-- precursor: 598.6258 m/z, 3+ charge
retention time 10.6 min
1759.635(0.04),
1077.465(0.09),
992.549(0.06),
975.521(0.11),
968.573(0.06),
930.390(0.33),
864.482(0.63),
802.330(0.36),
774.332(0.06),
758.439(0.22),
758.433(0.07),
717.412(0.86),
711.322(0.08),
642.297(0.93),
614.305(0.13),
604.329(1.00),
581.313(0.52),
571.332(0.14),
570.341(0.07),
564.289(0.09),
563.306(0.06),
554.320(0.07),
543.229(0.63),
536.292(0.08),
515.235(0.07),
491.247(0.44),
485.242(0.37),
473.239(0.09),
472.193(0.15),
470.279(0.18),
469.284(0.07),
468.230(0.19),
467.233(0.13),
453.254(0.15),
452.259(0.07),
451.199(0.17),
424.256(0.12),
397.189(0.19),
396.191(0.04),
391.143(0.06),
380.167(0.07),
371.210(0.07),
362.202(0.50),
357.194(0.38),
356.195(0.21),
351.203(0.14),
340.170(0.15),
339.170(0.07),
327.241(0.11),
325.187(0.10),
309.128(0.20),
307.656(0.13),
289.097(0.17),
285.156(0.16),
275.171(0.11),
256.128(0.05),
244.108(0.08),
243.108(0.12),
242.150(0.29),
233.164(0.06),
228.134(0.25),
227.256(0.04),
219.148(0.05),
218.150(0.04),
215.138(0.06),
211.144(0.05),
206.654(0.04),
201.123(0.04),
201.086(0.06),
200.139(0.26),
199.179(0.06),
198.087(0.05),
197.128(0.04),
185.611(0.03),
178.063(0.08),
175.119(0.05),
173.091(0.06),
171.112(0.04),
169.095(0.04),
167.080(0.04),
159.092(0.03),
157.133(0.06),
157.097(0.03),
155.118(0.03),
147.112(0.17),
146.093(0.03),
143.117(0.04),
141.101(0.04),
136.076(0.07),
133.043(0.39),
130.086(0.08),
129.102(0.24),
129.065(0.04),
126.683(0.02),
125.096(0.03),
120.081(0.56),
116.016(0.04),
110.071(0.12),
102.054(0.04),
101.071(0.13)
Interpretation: NGHYAVC(+57.02)QFLLESGAK (99%)
Modified residues: carbamidomethylation on C7; Matched intensity: 58%; Bonds covered: 13 of 15; Measured neutral mass: 1792.856 Da
Peak annotations: 604.329 -> y6+; 642.297 -> b6+; 717.412 -> y7+; 864.482 -> y8+; 543.229 -> b5+; 120.081 -> imm. F; 362.202 -> y4+; 491.247 -> y5+; 133.043 -> imm. C(cam); 802.330 -> b7+; 930.390 -> b8+; 200.139 -> y2-H2O+; 129.102 -> y1-H2O+; 309.128 -> b3+; 289.097 -> int C(+57.02)Q; 147.112 -> y1+; 472.193 -> b4+; 614.305 -> a6+; 101.071 -> imm. Q; 110.071 -> imm. H; 275.171 -> y3+; 975.521 -> y9-NH3+; 473.239 -> y5-H2O+; 1077.465 -> b9+; 130.086 -> y1-NH3+; 515.235 -> a5+; 136.076 -> imm. Y; 173.091 -> y4-NH3++; 992.549 -> y9+; 774.332 -> a7+; 143.117 -> int AV-CO; 218.150 -> y2+; 201.123 -> y2-NH3+; 129.065 -> int GA; 171.112 -> int AV; 102.054 -> imm. E

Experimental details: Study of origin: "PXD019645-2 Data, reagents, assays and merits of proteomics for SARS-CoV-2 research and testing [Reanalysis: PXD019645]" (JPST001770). Digest: trypsin. These spectra were measured on Orbitrap Fusion Lumos.